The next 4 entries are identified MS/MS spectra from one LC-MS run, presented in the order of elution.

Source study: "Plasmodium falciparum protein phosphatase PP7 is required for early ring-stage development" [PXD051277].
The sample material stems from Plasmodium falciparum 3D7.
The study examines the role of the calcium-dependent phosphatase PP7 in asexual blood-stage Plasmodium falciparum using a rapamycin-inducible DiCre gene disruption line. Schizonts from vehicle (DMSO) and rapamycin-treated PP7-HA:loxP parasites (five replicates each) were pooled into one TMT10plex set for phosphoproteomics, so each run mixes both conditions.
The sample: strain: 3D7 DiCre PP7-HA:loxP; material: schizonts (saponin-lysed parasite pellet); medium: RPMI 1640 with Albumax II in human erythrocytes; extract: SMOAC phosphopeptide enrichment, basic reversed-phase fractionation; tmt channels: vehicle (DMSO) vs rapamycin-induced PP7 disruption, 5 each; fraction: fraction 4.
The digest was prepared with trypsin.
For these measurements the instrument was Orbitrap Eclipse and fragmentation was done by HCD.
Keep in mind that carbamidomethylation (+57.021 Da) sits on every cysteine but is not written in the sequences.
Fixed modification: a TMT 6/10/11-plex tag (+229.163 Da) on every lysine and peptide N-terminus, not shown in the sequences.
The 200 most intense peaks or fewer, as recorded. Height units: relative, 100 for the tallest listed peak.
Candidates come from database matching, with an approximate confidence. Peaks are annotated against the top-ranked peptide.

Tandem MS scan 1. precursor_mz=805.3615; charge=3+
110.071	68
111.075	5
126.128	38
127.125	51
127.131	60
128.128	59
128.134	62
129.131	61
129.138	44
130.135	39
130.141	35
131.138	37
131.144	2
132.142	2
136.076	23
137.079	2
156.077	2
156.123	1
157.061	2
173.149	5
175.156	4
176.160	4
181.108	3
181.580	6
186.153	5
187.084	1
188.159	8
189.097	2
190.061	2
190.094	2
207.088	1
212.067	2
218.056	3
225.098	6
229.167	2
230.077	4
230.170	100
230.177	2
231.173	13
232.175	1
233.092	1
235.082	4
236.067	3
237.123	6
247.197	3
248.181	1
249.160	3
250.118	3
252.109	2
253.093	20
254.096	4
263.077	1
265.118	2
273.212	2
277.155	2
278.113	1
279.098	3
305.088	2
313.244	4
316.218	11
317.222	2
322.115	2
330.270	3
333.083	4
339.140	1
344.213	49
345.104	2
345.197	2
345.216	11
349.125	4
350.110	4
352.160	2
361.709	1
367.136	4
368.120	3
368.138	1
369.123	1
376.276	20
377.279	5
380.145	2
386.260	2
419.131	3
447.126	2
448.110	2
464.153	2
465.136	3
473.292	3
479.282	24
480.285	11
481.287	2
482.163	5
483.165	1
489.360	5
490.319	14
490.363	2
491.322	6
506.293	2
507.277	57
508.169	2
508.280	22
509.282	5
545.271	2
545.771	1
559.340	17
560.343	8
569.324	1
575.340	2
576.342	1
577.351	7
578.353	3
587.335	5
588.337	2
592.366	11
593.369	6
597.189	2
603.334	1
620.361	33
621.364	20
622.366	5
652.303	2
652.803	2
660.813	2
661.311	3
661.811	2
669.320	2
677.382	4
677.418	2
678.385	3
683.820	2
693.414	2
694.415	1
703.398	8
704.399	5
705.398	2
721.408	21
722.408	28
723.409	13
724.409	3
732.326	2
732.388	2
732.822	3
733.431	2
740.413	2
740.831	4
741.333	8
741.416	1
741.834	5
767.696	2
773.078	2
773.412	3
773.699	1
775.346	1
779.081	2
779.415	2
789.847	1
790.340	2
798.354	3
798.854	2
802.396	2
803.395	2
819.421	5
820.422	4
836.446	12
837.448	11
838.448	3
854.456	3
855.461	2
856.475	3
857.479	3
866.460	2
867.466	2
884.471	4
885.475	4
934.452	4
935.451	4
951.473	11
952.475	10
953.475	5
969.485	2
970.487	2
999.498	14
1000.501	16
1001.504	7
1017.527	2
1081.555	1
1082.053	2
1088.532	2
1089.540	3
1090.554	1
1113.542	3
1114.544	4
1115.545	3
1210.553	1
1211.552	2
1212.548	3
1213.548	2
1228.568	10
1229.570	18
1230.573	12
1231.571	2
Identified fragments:
376.276  y1 +K
490.319  y2 +N
344.213  b1 +N
507.277  b2 +Y
620.361  b3 +I
721.408  b4 +T
884.471  b5 +Y
999.498  b6 +D
1113.542  b7 +N
1228.568  b8 +D
740.831  b10²⁺ +HD
473.292  y2-NH3
559.340  y3-H3PO4
722.408  y4-H3PO4
361.709  y4-H3PO4²⁺
836.446  y5-H3PO4
951.473  y6-H3PO4
1088.532  y7-H3PO4
798.354  y11-H3PO4²⁺
603.334  b3-NH3
703.398  b4-H2O
866.460  b5-H2O
1210.553  b8-H2O
1211.552  b8-NH3
316.218  a1
479.282  a2
592.366  a3
693.414  a4
856.475  a5
225.098  internal DH-CO
230.077  internal DN
237.123  internal TY-CO
249.160  internal YI-CO
250.118  internal NY-CO
253.093  internal DH
265.118  internal TY
277.155  internal YI
278.113  internal NY
279.098  internal YD
345.104  internal DND
367.136  internal NDH
368.120  internal DHD
380.145  internal TYD
482.163  internal DNDH
508.169  internal YDND
110.071  imm H
136.076  imm Y
230.170  tag ion
126.128  reporter ion
127.125  reporter ion
127.131  reporter ion
128.128  reporter ion
128.134  reporter ion
129.131  reporter ion
129.138  reporter ion
130.135  reporter ion
130.141  reporter ion
131.138  reporter ion
131.144  reporter ion
111.075  imm H 13C
132.142  reporter ion 13C
137.079  imm Y 13C
231.173  tag ion 13C
232.175  tag ion 13C2
254.096  internal DH 13C
317.222  a1 13C
345.216  b1 13C
368.138  internal NDH 13C
369.123  internal DHD 13C
377.279  y1 13C
480.285  a2 13C
481.287  a2 13C2
483.165  internal DNDH 13C
491.322  y2 13C
508.280  b2 13C
509.282  b2 13C2
560.343  y3-H3PO4 13C
593.369  a3 13C
621.364  b3 13C
622.366  b3 13C2
694.415  a4 13C
704.399  b4-H2O 13C
705.398  b4-H2O 13C2
723.409  y4-H3PO4 13C
724.409  y4-H3PO4 13C2
798.854  y11-H3PO4²⁺ 13C
837.448  y5-H3PO4 13C
838.448  y5-H3PO4 13C2
857.479  a5 13C
885.475  b5 13C
952.475  y6-H3PO4 13C
953.475  y6-H3PO4 13C2
1000.501  b6 13C
1001.504  b6 13C2
1114.544  b7 13C
1115.545  b7 13C2
1212.548  b8-NH3 13C
1213.548  b8-NH3 13C2
Call: NYITYDNDHDNYS[+79.9663]NK (0.99)
Chemical formula: C96[13C]8H151N24[15N]2O38P
Calculated mass: 2413.0629 Da

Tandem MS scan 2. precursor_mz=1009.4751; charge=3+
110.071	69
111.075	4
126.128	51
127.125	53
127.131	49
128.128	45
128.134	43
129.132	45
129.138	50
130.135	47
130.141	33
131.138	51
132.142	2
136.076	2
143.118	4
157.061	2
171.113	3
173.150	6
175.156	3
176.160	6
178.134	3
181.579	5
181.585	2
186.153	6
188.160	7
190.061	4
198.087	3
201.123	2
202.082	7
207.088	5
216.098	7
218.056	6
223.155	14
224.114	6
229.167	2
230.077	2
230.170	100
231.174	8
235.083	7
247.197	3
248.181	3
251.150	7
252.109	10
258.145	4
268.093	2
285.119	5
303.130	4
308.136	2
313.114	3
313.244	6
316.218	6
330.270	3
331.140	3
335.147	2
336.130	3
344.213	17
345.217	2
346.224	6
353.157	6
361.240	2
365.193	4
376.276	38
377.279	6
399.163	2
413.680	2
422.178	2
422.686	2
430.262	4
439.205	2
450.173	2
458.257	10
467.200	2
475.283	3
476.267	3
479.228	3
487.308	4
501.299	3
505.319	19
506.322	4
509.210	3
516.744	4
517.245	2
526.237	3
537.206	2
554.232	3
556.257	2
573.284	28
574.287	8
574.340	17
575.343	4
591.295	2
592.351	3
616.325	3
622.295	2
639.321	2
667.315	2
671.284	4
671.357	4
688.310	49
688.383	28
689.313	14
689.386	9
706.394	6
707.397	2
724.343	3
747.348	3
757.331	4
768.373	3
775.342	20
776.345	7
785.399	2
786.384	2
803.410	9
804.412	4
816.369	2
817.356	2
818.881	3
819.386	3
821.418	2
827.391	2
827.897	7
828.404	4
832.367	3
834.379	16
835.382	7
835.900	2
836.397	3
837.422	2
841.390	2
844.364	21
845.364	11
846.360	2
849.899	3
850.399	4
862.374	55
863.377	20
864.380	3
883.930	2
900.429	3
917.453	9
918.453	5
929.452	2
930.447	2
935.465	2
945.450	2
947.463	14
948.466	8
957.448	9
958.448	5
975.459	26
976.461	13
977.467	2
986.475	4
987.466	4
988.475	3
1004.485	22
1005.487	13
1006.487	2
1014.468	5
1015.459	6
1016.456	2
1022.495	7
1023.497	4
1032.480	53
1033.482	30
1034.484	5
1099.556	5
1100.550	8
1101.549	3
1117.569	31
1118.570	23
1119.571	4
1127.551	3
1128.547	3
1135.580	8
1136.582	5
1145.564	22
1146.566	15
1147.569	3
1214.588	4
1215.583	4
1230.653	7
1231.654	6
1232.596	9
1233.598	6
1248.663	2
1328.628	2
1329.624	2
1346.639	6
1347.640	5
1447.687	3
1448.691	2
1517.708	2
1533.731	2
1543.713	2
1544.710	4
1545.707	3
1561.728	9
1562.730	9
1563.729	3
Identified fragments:
376.276  y1 +K
505.319  y2 +E
1328.628  y9
344.213  b1 +N
458.257  b2 +N
573.284  b3 +D
688.310  b4 +D
775.342  b5 +S
862.374  b6 +S
975.459  b7 +I
1032.480  b8 +G
1145.564  b9 +L
1232.596  b10 +S
1346.639  b11 +N
1447.687  b12 +T
1561.728  b13 +N
849.899  b14²⁺ +H
487.308  y2-H2O
574.340  y3-H3PO4
688.383  y4-H3PO4
803.410  y5-H3PO4
917.453  y6-H3PO4
1004.485  y7-H3PO4
1117.569  y8-H3PO4
1230.653  y9-H3PO4
724.343  y10-H2O²⁺
556.257  b3-NH3
671.284  b4-NH3
757.331  b5-H2O
844.364  b6-H2O
957.448  b7-H2O
1014.468  b8-H2O
1015.459  b8-NH3
1127.551  b9-H2O
1128.547  b9-NH3
1214.588  b10-H2O
1329.624  b11-NH3
1543.713  b13-H2O
1544.710  b13-NH3
841.390  b14-NH3²⁺
316.218  a1
430.262  a2
747.348  a5
834.379  a6
947.463  a7
1533.731  a13
143.118  internal IG-CO
171.113  internal IG
198.087  internal NT-H2O
201.123  internal SI
202.082  internal SN
216.098  internal NT
223.155  internal HI-CO
224.114  internal NH-CO
230.077  internal ND
251.150  internal HI
252.109  internal NH
258.145  internal SIG
285.119  internal SNT-H2O
303.130  internal SNT
335.147  internal TNH-H2O
353.157  internal TNH
365.193  internal NHI
467.200  internal NTNH
110.071  imm H
230.170  tag ion
126.128  reporter ion
127.125  reporter ion
127.131  reporter ion
128.128  reporter ion
128.134  reporter ion
129.132  reporter ion
129.138  reporter ion
130.135  reporter ion
130.141  reporter ion
131.138  reporter ion
111.075  imm H 13C
132.142  reporter ion 13C
231.174  tag ion 13C
345.217  b1 13C
377.279  y1 13C
506.322  y2 13C
574.287  b3 13C
575.343  y3-H3PO4 13C
689.313  b4 13C
689.386  y4-H3PO4 13C
776.345  b5 13C
804.412  y5-H3PO4 13C
835.382  a6 13C
845.364  b6-H2O 13C
846.360  b6-H2O 13C2
850.399  b14²⁺ 13C
863.377  b6 13C
864.380  b6 13C2
918.453  y6-H3PO4 13C
948.466  a7 13C
958.448  b7-H2O 13C
976.461  b7 13C
977.467  b7 13C2
1005.487  y7-H3PO4 13C
1006.487  y7-H3PO4 13C2
1016.456  b8-NH3 13C
1033.482  b8 13C
1034.484  b8 13C2
1118.570  y8-H3PO4 13C
1119.571  y8-H3PO4 13C2
1146.566  b9 13C
1147.569  b9 13C2
1215.583  b10-H2O 13C
1231.654  y9-H3PO4 13C
1233.598  b10 13C
1347.640  b11 13C
1448.691  b12 13C
1545.707  b13-NH3 13C
1562.730  b13 13C
1563.729  b13 13C2
Call: NNDDSSIGLSNTNHILSNDNS[+79.9663]EK (0.85); alternatively NNDDSSIGLSNTNHILS[+79.9663]NDNSEK (0.10)
Chemical formula: C114[13C]8H199N34[15N]2O51P
Calculated mass: 3025.4032 Da

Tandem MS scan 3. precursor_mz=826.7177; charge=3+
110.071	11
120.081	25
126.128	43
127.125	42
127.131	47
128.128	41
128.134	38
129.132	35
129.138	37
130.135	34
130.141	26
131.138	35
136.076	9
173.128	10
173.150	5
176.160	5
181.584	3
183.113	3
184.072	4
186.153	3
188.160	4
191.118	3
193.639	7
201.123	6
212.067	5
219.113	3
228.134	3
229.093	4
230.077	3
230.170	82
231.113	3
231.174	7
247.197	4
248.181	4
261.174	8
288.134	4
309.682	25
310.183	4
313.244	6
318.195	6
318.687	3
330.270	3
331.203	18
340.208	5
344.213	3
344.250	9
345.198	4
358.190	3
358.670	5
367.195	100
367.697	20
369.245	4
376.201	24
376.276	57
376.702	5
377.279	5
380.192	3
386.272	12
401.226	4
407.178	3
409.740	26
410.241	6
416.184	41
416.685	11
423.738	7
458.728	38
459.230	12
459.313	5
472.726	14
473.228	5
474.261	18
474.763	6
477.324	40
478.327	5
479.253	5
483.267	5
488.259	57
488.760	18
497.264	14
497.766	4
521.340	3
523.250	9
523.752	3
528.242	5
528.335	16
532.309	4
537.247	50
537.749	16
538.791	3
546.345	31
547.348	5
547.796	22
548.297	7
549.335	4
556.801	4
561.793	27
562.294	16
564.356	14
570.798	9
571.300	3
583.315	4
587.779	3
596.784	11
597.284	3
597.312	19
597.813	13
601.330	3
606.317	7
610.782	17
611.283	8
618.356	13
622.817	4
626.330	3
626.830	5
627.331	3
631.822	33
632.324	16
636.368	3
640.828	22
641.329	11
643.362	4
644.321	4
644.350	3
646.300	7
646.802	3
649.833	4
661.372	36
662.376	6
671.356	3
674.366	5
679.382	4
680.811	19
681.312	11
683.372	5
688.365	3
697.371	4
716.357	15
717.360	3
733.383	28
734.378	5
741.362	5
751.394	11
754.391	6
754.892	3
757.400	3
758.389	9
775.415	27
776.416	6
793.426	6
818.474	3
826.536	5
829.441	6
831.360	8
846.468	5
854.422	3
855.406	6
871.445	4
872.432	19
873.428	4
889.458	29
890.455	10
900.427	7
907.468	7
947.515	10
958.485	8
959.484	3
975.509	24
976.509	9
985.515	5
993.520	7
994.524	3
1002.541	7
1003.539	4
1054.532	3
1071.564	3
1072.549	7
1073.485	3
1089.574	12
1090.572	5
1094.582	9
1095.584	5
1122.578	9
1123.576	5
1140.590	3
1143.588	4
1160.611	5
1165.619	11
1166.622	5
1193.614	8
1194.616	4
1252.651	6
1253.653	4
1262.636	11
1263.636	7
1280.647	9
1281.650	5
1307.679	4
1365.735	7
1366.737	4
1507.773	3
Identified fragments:
376.276  y1 +K
477.324  y2 +T
644.321  y3 +S[+79.9663]
386.272  b1 +R
193.639  b1²⁺
549.335  b2 +Y
358.670  b3²⁺ +S[+79.9663]
831.360  b4 +D
416.184  b4²⁺
472.726  b5²⁺ +I
1073.485  b6 +E
537.247  b6²⁺
610.782  b7²⁺ +F
646.300  b8²⁺ +A
459.313  y2-H2O
546.345  y3-H3PO4
661.372  y4-H3PO4
775.415  y5-H3PO4
889.458  y6-H3PO4
1002.541  y7-H3PO4
1089.574  y8-H3PO4
1160.611  y9-H3PO4
1307.679  y10-H3PO4
532.309  b2-NH3
618.356  b3-H3PO4
309.682  b3-H3PO4²⁺
733.383  b4-H3PO4
367.195  b4-H3PO4²⁺
407.178  b4-H2O²⁺
846.468  b5-H3PO4
423.738  b5-H3PO4²⁺
975.509  b6-H3PO4
488.259  b6-H3PO4²⁺
528.242  b6-H2O²⁺
1122.578  b7-H3PO4
561.793  b7-H3PO4²⁺
1193.614  b8-H3PO4
597.312  b8-H3PO4²⁺
1280.647  b9-H3PO4
640.828  b9-H3PO4²⁺
680.811  b9-H2O²⁺
697.371  b10-H3PO4²⁺
1507.773  b11-H3PO4
754.391  b11-H3PO4²⁺
521.340  a2
173.128  internal SL-CO
183.113  internal SL-H2O
191.118  internal FA-CO
201.123  internal SL
219.113  internal FA
228.134  internal LN
229.093  internal NN
230.077  internal ND
120.081  imm F
136.076  imm Y
230.170  tag ion
126.128  reporter ion
127.125  reporter ion
127.131  reporter ion
128.128  reporter ion
128.134  reporter ion
129.132  reporter ion
129.138  reporter ion
130.135  reporter ion
130.141  reporter ion
131.138  reporter ion
231.174  tag ion 13C
310.183  b3-H3PO4²⁺ 13C
367.697  b4-H3PO4²⁺ 13C
377.279  y1 13C
416.685  b4²⁺ 13C
473.228  b5²⁺ 13C
478.327  y2 13C
488.760  b6-H3PO4²⁺ 13C
537.749  b6²⁺ 13C
547.348  y3-H3PO4 13C
562.294  b7-H3PO4²⁺ 13C
597.813  b8-H3PO4²⁺ 13C
611.283  b7²⁺ 13C
641.329  b9-H3PO4²⁺ 13C
646.802  b8²⁺ 13C
662.376  y4-H3PO4 13C
681.312  b9-H2O²⁺ 13C
754.892  b11-H3PO4²⁺ 13C
776.416  y5-H3PO4 13C
890.455  y6-H3PO4 13C
976.509  b6-H3PO4 13C
1003.539  y7-H3PO4 13C
1090.572  y8-H3PO4 13C
1123.576  b7-H3PO4 13C
1194.616  b8-H3PO4 13C
1281.650  b9-H3PO4 13C
Call: RYS[+79.9663]DIEFASLNNDS[+79.9663]TK (0.98)
Chemical formula: C95[13C]8H164N24[15N]2O40P2
Calculated mass: 2477.1282 Da

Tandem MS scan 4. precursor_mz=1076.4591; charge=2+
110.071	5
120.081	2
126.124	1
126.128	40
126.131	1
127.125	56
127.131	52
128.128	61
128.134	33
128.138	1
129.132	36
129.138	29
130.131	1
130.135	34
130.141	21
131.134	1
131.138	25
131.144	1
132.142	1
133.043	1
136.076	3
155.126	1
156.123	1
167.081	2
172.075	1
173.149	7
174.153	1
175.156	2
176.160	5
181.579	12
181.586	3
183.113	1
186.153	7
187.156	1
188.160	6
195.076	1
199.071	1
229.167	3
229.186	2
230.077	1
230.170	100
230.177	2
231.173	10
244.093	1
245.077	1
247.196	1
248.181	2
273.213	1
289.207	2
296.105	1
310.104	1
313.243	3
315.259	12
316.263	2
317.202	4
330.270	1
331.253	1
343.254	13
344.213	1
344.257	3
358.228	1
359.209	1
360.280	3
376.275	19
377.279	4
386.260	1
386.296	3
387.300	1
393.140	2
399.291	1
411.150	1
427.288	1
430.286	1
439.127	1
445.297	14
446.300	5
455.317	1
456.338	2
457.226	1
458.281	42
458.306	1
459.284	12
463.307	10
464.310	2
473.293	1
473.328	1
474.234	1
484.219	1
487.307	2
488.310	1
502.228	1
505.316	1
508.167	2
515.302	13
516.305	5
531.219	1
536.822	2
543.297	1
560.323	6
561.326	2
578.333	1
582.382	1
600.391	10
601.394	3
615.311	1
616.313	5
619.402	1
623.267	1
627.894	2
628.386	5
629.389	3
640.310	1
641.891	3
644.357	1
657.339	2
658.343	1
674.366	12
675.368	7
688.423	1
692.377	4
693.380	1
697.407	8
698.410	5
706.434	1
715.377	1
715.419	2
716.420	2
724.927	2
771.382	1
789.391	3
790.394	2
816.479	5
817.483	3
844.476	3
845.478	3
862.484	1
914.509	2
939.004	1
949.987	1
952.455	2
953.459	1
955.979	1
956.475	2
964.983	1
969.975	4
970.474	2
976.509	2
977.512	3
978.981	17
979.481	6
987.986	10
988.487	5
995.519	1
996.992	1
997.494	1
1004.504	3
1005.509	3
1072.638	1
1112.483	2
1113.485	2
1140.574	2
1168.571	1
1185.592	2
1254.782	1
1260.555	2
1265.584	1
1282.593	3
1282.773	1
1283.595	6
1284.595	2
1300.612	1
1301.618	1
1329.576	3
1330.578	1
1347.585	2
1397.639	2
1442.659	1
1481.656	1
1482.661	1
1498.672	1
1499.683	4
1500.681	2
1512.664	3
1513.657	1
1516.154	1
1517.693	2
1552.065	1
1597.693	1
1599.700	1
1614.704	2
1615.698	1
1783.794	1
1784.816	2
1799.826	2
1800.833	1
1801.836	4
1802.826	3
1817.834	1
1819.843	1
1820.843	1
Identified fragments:
376.275  y1 +K
343.254  b1 +L
458.281  b2 +D
515.302  b3 +G
628.386  b4 +L
445.297  y2-H3PO4
560.323  y3-H3PO4
674.366  y4-H3PO4
789.391  y5-H3PO4
952.455  y6-H3PO4
1112.483  y7-H3PO4
697.407  b5-H3PO4
844.476  b6-H3PO4
1004.504  b7-H3PO4
1282.593  b9-H3PO4
315.259  a1
430.286  a2
487.307  a3
600.391  a4
393.140  internal YDN
439.127  internal CYD
508.167  internal YDND
120.081  imm F
133.043  imm C(cam)
136.076  imm Y
230.170  tag ion
126.124  reporter ion
126.128  reporter ion
126.131  reporter ion
127.125  reporter ion
127.131  reporter ion
128.128  reporter ion
128.134  reporter ion
128.138  reporter ion
129.132  reporter ion
129.138  reporter ion
130.131  reporter ion
130.135  reporter ion
130.141  reporter ion
131.134  reporter ion
131.138  reporter ion
131.144  reporter ion
132.142  reporter ion 13C
231.173  tag ion 13C
316.263  a1 13C
344.257  b1 13C
377.279  y1 13C
446.300  y2-H3PO4 13C
459.284  b2 13C
488.310  a3 13C
516.305  b3 13C
561.326  y3-H3PO4 13C
601.394  a4 13C
629.389  b4 13C
675.368  y4-H3PO4 13C
698.410  b5-H3PO4 13C
790.394  y5-H3PO4 13C
953.459  y6-H3PO4 13C
1005.509  b7-H3PO4 13C
1113.485  y7-H3PO4 13C
Call: LDGLS[+79.9663]FCYDNDS[+79.9663]K (0.99)
Chemical formula: C81[13C]8H138N18[15N]2O35P2S
Calculated mass: 2150.9038 Da